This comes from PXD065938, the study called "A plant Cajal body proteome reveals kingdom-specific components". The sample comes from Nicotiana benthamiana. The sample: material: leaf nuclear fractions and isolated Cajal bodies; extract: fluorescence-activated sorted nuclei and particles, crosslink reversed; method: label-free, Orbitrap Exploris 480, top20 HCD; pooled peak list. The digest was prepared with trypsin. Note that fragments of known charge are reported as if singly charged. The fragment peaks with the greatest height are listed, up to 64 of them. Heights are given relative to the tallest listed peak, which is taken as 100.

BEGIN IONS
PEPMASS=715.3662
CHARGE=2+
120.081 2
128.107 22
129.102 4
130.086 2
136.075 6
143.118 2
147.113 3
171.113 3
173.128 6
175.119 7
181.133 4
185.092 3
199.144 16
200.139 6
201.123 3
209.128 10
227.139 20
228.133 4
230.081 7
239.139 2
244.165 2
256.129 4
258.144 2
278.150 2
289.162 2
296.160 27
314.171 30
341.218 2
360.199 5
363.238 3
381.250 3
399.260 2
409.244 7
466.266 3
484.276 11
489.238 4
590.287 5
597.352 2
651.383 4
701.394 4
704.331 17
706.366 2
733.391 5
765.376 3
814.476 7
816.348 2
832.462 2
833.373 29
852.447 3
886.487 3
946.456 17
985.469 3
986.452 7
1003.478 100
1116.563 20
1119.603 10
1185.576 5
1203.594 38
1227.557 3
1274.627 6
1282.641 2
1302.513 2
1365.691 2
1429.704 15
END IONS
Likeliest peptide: [Acetyl]-LASIGLENTEANR (more likely than not)
Observed mass: 1428.718 Da
What each peak is:
128.107 a1
143.118 internal IG-CO
171.113 internal IG
173.128 internal SI-CO
175.119 y1
199.144 a2
201.123 internal SI
209.128 b2-H2O
227.139 b2
258.144 internal SIG
289.162 y2
296.160 b3-H2O
314.171 b3
360.199 y3
409.244 b4-H2O
466.266 b5-H2O
484.276 b5
489.238 y4
590.287 y5
704.331 y6
706.366 parent-H2O^2
816.348 y7-NH3
833.373 y7
946.456 y8
985.469 y9-H2O
986.452 y9-NH3
1003.478 y9
1116.563 y10
1185.576 y11-H2O
1203.594 y11
1274.627 y12